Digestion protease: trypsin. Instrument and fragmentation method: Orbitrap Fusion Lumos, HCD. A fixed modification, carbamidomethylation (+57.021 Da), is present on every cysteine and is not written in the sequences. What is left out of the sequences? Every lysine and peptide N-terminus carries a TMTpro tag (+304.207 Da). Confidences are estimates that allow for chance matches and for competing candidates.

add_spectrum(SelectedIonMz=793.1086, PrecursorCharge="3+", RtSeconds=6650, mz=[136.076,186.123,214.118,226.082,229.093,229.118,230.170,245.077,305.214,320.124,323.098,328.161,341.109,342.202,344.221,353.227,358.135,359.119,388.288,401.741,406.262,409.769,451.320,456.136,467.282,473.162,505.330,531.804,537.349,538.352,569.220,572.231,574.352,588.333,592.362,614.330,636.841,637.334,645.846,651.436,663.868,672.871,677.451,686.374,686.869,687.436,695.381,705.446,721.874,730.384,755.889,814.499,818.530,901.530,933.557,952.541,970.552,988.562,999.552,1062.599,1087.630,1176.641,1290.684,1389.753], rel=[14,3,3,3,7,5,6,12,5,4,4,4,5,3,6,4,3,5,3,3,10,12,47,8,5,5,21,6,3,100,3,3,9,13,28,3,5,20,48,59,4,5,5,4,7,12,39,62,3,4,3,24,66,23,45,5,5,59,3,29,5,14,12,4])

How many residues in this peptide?
A total of 16 residues.

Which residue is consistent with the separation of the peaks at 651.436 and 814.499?
The distance between the peaks is 163.063, which fits the residue mass of tyrosine (Y), 163.063.

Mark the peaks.
| m/z | ion |
|---|---|
| 451.32 | y(1) +K |
| 538.35 | y(2) +S |
| 651.44 | y(3) +L |
| 814.50 | y(4) +Y |
| 901.53 | y(5) +S |
| 988.56 | y(6) +S |
| 1087.63 | y(7) +V |
| 406.26 | b(1) +T |
| 505.33 | b(2) +V |
| 592.36 | b(3) +S |
| 705.45 | b(4) +L |
| 818.53 | b(5) +L |
| 933.56 | b(6) +D |
| 1062.60 | b(7) +E |
| 1176.64 | b(8) +N |
| 1290.68 | b(9) +N |
| 1389.75 | b(10) +V |
| 970.55 | y(6)-H2O |
| 574.35 | b(3)-H2O |
| 687.44 | b(4)-H2O |
| 677.45 | a(4) |
| 186.12 | NV-CO internal |
| 214.12 | NV internal |
| 229.09 | NN internal |
| 229.12 | LD internal |
| 245.08 | DE internal |
| 328.16 | NNV internal |
| 341.11 | DEN-H2O internal |
| 342.20 | LLD internal |
| 358.14 | ENN internal |
| 359.12 | DEN internal |
| 473.16 | DENN internal |
| 136.08 | Y immonium |
| 305.21 | tag ion |

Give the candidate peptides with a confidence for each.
{"TVSLLDENNVSSYLSK": 0.99}

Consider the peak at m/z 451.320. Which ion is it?
m/z 451.320 is identified as y(1), representing the last residue (K), charge 1+.